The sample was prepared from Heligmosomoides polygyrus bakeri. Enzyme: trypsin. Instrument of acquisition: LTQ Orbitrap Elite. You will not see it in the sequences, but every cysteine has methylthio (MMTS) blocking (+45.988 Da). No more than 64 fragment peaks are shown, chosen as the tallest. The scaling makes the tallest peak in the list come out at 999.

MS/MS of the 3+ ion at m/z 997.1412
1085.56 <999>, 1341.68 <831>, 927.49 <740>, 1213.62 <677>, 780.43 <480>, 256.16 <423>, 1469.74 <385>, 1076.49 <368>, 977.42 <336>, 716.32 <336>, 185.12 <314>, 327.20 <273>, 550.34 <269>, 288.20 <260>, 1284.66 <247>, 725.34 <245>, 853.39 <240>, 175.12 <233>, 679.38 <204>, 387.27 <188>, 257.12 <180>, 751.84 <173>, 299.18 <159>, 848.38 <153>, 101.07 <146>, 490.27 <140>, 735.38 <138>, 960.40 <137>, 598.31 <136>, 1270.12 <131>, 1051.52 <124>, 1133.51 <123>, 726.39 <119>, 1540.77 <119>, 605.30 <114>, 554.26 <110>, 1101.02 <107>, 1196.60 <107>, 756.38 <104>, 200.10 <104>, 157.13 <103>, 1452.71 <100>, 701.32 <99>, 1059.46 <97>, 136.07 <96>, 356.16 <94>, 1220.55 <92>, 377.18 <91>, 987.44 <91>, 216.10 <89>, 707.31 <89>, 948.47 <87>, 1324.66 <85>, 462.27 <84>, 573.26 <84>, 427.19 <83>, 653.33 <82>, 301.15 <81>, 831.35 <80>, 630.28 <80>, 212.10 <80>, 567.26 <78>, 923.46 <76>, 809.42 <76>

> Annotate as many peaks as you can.
101.07 [Imm-Q]; 136.07 [Imm-Y]; 175.12 [y(1)]; 200.10 [internal-AQ]; 216.10 [internal-SQ]; 256.16 [b(3)]; 257.12 [internal-AQG]; 288.20 [y(2)]; 301.15 [internal-QTA]; 327.20 [b(4)]; 377.18 [internal-AAAY]; 387.27 [y(3)]; 462.27 [a(5)]; 490.27 [b(5)]; 550.34 [y(4)]; 598.31 [y(10)-H2O^2+]; 605.30 [b(6)]; 679.38 [y(5)]; 701.32 [b(7)-H2O]; 735.38 [y(13)^2+]; 780.43 [y(6)]; 831.35 [b(8)-NH3]; 848.38 [b(8)]; 927.49 [y(7)]; 948.47 [y(18)-H2O^2+]; 960.40 [b(9)-NH3]; 977.42 [b(9)]; 1059.46 [b(10)-NH3]; 1076.49 [b(10)]; 1085.56 [y(9)]; 1133.51 [b(11)]; 1196.60 [y(10)-NH3]; 1213.62 [y(10)]; 1220.55 [b(12)]; 1284.66 [y(11)]; 1324.66 [y(12)-NH3]; 1341.68 [y(12)]; 1452.71 [y(13)-NH3]; 1469.74 [y(13)]; 1540.77 [y(14)]

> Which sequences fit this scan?
IAAAYDNEEVGSQTAQGAQSAFTEYVLR (near certain, 99%)

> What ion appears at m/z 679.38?
The peak at m/z 679.38 is assigned to y(5), which represents the last 5 residues (EYVLR), charge 1+.